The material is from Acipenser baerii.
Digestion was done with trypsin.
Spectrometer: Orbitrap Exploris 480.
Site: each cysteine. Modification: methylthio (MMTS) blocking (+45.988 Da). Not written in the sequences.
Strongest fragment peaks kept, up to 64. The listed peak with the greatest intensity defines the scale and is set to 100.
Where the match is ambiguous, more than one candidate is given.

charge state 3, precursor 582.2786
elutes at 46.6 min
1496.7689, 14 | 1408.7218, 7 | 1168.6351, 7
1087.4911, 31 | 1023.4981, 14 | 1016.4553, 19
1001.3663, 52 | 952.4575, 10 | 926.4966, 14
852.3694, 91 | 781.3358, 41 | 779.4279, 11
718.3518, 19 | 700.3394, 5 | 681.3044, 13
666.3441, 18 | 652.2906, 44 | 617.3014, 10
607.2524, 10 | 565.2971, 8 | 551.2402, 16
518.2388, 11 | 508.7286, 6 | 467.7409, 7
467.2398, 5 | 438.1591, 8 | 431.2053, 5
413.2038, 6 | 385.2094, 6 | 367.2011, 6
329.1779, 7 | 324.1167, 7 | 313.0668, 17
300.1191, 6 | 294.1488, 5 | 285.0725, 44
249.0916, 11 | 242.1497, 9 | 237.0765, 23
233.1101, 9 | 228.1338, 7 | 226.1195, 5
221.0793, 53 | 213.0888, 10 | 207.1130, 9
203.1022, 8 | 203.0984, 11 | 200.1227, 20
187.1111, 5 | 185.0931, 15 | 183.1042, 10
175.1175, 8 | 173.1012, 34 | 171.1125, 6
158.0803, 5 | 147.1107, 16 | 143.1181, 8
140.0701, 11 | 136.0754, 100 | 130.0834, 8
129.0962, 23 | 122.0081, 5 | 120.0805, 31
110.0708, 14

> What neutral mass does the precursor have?
1743.814 Da, i.e. (m/z − 1.00728) × 3.

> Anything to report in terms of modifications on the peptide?
Yes, report oxidation on M14.

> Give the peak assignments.
147.1107 (y1 +K); 294.1488 (y2 +M[Oxidation]); 518.2388 (y4 +SH); 681.3044 (y5 +Y); 1016.4553 (y8 +SFT); 508.7286 (y8++); 1087.4911 (y9 +A); 617.3014 (y5-CH4SO); 718.3518 (y6-CH4SO); 952.4575 (y8-CH4SO); 213.0888 (b2-H2O); 300.1191 (b3-H2O); 413.2038 (b4-H2O); 203.1022 (a2); 110.0708 (imm. H); 120.0805 (imm. F); 136.0754 (imm. Y)

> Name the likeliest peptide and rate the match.
1. ETSLQVASFTYSHM[Oxidation]K: high
Probably co-isolated: YCAETLNCR, charge 2, m/z 582.72; its peaks: 175.1175 (y1); 313.0668 (b2); 324.1167 (y2); 438.1591 (y3); 551.2402 (y4); 652.2906 (y5); 781.3358 (y6); 852.3694 (y7); 1001.3663 (y8)